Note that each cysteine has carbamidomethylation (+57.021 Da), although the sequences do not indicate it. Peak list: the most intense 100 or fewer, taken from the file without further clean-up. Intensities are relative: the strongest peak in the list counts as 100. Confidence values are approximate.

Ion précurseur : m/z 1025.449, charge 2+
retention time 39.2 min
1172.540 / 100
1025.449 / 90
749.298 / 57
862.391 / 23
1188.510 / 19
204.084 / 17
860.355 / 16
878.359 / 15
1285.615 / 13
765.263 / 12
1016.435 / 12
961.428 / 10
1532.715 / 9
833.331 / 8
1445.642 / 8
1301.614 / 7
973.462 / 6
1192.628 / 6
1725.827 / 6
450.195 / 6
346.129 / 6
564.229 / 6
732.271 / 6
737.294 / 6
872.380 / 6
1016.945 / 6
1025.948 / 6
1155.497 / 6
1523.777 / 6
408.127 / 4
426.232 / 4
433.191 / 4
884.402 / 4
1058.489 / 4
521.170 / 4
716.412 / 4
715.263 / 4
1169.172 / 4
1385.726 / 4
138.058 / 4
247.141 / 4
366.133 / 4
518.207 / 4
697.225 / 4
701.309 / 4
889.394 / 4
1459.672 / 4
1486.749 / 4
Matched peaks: y4 = 564.229 | y6 = 749.298 | y7 = 862.391 | y10 = 1172.540 | y11 = 1285.615 | y12 = 1445.642 | y13 = 1532.715 | b5 = 518.207 | b7 = 765.263 | b8 = 878.359 | b11 = 1188.510 | b12 = 1301.614 | y6-NH3 = 732.271 | y9-NH3 = 1058.489 | b8-H2O = 860.355 | precursor-H2O++ = 1016.435 | precursor++ = 1025.449 | precursor-H2O++ isotope = 1016.945 | precursor++ isotope = 1025.948
Top hit: ATGQCSCLPNVIGQNCDR [90%]
Monoisotopic mass: 2048.8826 Da | Matched intensity: 73% | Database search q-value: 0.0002 | Source protein: Laminin subunit beta-1 (Lamb1, P02469) | Position in protein: 1050-1067 | Species: Mus musculus | Stretches of unproven order: A1-C5, P9-V11, G13-Q14, N15-R18

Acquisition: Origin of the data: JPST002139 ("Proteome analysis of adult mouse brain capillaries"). The biological source of the sample is Mus musculus. Brain capillary fractions isolated from single mouse brains and whole brain lysates; trypsin digestion with phase transfer surfactant; nanoLC on TripleTOF, information-dependent acquisition (IDA) and DIA/SWATH for quantification. The sample: time: adult. The peptides come from proteins digested with trypsin. Instrument for these spectra: TripleTOF 5600.